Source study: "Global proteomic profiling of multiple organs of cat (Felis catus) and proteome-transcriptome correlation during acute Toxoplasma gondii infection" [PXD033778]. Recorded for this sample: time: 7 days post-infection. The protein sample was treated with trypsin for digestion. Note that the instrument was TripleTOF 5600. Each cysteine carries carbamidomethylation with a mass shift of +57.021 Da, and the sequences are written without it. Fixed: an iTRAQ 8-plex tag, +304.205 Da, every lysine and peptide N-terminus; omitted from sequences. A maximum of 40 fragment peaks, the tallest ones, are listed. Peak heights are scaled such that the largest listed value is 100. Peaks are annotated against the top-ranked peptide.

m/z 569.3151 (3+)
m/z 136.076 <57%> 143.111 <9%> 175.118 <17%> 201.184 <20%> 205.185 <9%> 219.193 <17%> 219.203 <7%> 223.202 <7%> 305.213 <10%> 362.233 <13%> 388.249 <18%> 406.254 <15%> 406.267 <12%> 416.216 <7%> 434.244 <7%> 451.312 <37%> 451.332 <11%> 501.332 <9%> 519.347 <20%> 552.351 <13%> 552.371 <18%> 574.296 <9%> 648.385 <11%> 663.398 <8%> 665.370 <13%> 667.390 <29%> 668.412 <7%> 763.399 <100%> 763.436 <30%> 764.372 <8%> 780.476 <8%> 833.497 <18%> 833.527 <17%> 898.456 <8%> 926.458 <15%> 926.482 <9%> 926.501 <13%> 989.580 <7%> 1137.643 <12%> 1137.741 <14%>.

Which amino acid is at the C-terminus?
Lysine (K)

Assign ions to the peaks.
763.399 is b4; 136.076 is Y immonium; 451.312 is y1; 763.436 is y4-NH3; 667.390 is y3; 519.347 is b2; 552.371 is y2; 926.501 is y5-NH3; 406.267 is b1; 648.385 is b3; 305.213 is intact tag; 926.482 is b5; 501.332 is b2-H2O; 780.476 is y4

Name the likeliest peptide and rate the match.
TIEDYIDTK
Reliability: confident
Other contenders: nothing close

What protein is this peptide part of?
Interleukin-1 receptor-associated kinase 4 (IRAK4, A0ABI7XXW8), residues 409 to 417.